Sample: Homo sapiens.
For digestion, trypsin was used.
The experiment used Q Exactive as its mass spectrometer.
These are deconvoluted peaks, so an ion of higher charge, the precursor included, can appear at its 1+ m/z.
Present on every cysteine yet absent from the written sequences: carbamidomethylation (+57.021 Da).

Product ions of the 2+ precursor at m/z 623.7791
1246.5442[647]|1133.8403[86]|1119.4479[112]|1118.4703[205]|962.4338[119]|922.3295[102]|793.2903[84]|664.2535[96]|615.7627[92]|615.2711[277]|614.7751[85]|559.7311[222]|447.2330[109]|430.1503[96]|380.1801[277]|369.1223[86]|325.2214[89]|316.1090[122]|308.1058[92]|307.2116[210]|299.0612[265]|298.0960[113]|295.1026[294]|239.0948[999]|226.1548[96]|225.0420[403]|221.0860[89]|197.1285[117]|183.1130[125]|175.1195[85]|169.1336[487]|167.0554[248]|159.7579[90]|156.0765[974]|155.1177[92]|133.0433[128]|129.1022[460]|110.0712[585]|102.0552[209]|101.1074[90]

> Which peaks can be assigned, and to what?
156.0765 [y1 +H]; 316.1090 [y2 +C]; 430.1503 [y3 +N]; 664.2535 [y5 +YA]; 793.2903 [y6 +E]; 922.3295 [y7 +E]; 1118.4703 [y9 +PV]; 559.7311 [y9++]; 226.1548 [b2 +KP]; 325.2214 [b3 +V]; 298.0960 [y2-H2O]; 307.2116 [b3-H2O]; 101.1074 [a1]; 614.7751 [p-H2O++]; 615.2711 [p-NH3++]; 1246.5442 [p]; 102.0552 [E immonium]; 110.0712 [H immonium]; 133.0433 [C(cam) immonium]

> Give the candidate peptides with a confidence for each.
  KPVEEYANCH (99%)

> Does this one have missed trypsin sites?
No missed cleavages.

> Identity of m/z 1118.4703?
That's y9 at m/z 1118.4703, in other words the last 9 residues (PVEEYANCH), charge 1+.

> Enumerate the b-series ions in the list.
b2 and b3.